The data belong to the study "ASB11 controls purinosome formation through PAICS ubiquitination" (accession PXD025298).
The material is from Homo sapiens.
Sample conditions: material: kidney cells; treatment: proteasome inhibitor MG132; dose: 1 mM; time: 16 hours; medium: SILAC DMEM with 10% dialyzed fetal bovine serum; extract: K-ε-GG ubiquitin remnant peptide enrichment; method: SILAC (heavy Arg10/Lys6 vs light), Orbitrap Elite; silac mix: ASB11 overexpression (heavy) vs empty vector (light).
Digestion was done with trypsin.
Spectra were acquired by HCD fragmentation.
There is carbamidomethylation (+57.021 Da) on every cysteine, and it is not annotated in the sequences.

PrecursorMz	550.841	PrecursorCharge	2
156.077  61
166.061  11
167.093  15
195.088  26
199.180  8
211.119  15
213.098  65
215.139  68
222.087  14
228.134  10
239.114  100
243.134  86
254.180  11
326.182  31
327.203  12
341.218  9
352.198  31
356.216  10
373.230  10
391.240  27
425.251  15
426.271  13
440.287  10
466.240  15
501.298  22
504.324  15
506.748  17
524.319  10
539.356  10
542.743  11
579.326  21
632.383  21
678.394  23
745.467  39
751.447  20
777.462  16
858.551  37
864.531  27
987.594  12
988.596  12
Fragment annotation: 254.180 y2, 391.240 y3, 504.324 y4, 632.383 y5, 745.467 y6, 858.551 y7, 987.594 y8, 243.134 b2, 356.216 b3, 373.230 y3-H2O, 215.139 a2, 352.198 internal-IHT, 988.596 y8 isotope
Suggested sequence: LEILQIHTK(+6) (99%)
Mods: a heavy SILAC label on K9; Chemical formula: C44[13C]6H87N13O14; Calculated mass: 1099.6697 Da; Share of listed intensity explained: 38%; Source protein: Transitional endoplasmic reticulum ATPase (VCP, P55072); Observed mass: 1099.667 Da